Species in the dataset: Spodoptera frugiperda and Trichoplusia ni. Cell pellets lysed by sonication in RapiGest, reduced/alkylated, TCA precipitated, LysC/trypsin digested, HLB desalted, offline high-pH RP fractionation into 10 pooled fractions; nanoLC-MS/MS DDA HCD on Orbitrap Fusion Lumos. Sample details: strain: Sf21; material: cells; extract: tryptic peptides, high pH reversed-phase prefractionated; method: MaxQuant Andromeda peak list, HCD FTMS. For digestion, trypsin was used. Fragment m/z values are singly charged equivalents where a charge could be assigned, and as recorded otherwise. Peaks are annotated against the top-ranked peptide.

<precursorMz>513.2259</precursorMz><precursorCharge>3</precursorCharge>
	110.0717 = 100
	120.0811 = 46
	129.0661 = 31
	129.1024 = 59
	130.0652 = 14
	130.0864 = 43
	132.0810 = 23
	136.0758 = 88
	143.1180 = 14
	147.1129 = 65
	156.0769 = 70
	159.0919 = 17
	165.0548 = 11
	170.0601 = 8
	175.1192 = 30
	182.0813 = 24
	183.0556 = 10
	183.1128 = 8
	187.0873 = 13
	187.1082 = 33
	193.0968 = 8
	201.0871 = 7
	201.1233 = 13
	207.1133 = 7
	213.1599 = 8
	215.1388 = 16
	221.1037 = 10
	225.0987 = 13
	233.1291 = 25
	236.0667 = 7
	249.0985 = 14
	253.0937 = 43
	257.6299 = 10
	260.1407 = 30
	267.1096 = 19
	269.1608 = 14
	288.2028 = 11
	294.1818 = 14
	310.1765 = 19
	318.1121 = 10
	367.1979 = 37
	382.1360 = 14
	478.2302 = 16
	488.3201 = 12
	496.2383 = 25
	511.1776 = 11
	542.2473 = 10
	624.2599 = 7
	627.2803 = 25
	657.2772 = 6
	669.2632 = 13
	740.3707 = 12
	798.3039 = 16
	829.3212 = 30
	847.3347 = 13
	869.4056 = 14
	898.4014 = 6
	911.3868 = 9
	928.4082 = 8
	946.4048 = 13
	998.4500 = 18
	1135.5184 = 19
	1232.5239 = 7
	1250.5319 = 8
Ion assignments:
  110.0717 imm H
  129.1024 y1-H2O+
  130.0864 y1-NH3+
  136.0758 imm Y
  147.1129 y1+
  159.0919 imm W
  225.0987 internal DH-CO
  249.0985 internal HE-H2O
  253.0937 internal DH
  260.1407 a2+
  267.1096 internal HE
  310.1765 y2+
  318.1121 internal MEG
  367.1979 y3+
  382.1360 internal DHE
  478.2302 y4-H2O+
  496.2383 y4+
  511.1776 internal DHEE
  627.2803 y5+
  669.2632 b5+
  740.3707 y6+
  798.3039 b6+
  869.4056 y7+
  911.3868 b7+
  998.4500 y8+
  1135.5184 y9+
  1232.5239 y10-H2O+
  1250.5319 y10+
Sequences that fit: {"TWDHEELMEGYK": "99%"}
Molecular formula: C68H96N16O23S
Calculated monoisotopic mass: 1536.6555 Da
Precursor error: +0.2 ppm
Cleavages seen: 10 of 11
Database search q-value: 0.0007
Order taken from the database: T1-W2